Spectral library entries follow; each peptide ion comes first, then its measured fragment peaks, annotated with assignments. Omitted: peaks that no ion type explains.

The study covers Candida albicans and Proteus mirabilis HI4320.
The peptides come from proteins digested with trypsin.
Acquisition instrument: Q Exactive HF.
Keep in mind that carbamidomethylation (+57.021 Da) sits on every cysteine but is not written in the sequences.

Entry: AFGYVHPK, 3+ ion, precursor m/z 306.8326
120.081,100 (imm F)
129.102,8 (y1-18)
130.086,7 (y1-17)
136.076,49 (imm Y)
147.113,8 (y1)
191.118,10 (y3(2+))
193.097,21 (internal GY-28)
209.139,4 (internal VH-28)
221.092,2 (internal GY)
226.155,4 (y2-18)
235.119,6 (internal HP)
237.134,9 (internal VH)
244.165,22 (y2)
363.214,3 (y3-18)
381.223,5 (y3)
400.196,2 (internal YVH)
457.218,2 (internal GYVH)
480.291,3 (y4)
700.380,2 (y6)
Posterior probability: 99%

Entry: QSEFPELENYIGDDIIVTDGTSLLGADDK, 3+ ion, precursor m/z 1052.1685
120.081,33 (imm F)
129.102,18 (y1-18)
130.086,11 (y1-17)
136.076,56 (imm Y)
147.113,17 (y1)
185.164,15 (internal IV-28)
198.086,14 (b2-18)
201.123,19 (internal VT)
213.160,11 (internal IV)
216.097,23 (b2)
217.080,13 (internal SE)
227.103,31 (internal PE)
244.093,8 (internal EN)
262.140,41 (y2)
288.082,19 (internal GDD)
327.128,13 (b3-18)
328.112,9 (b3-17)
340.186,20 (internal PEL)
345.140,24 (b3)
357.176,14 (internal LEN)
373.172,17 (internal VTDG)
377.167,33 (y3)
401.166,48 (internal IGDD)
407.153,12 (internal ENY)
448.205,26 (y4)
469.233,32 (internal PELE)
474.200,18 (b4-18)
475.188,12 (b4-17)
492.210,19 (b4)
505.226,100 (y5)
583.271,18 (internal PELEN)
618.310,59 (y6)
718.310,9 (b6)
731.386,19 (y7)
746.332,24 (internal PELENY)
814.362,9 (b7-17)
818.422,23 (y8)
831.381,12 (b7)
919.461,11 (y9)
976.490,33 (y10)
1056.460,8 (b9-18)
1074.469,9 (b9)
1091.514,24 (y11)
1174.548,9 (y12-18)
1192.574,37 (y12)
1220.503,16 (b10-17)
1291.653,31 (y13)
1404.737,11 (y14)
1637.699,9 (b14)
Posterior probability: 99%

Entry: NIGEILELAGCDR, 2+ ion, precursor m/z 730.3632
143.118,5 (internal IG-28)
158.092,5 (y1-17)
171.113,6 (internal IG)
175.119,39 (y1)
187.072,7 (internal GE)
199.181,5 (internal IL-28)
200.139,100 (a2)
215.139,5 (internal EI-28)
227.176,8 (internal IL)
228.134,46 (b2)
242.150,6 (internal LAG)
243.134,7 (internal EI)
268.127,6 (b3-17)
285.156,13 (b3)
290.149,5 (y2)
300.156,15 (internal IGE)
414.196,12 (b4)
490.174,5 (y4-17)
507.199,18 (y4)
561.211,5 (y5-17)
578.235,19 (y5)
640.371,5 (b6)
691.319,30 (y6)
820.361,25 (y7)
933.440,29 (y8)
1046.520,18 (y9)
1232.592,40 (y11)
Posterior probability: 99%

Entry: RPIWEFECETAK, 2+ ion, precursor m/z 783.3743
120.081,44 (imm F)
129.103,100 (y1-18)
130.086,75 (y1-17)
133.043,28 (imm C(cam))
147.113,90 (y1)
218.149,48 (y2)
254.160,17 (b2)
319.198,33 (y3)
367.243,17 (b3)
553.331,15 (b4)
682.368,45 (b5)
829.428,26 (b6)
930.483,16 (a7)
958.480,51 (b7)
1118.489,20 (b8)
1219.554,20 (a9)
1247.544,25 (b9)
1391.617,14 (y11-18)
Posterior probability: 99%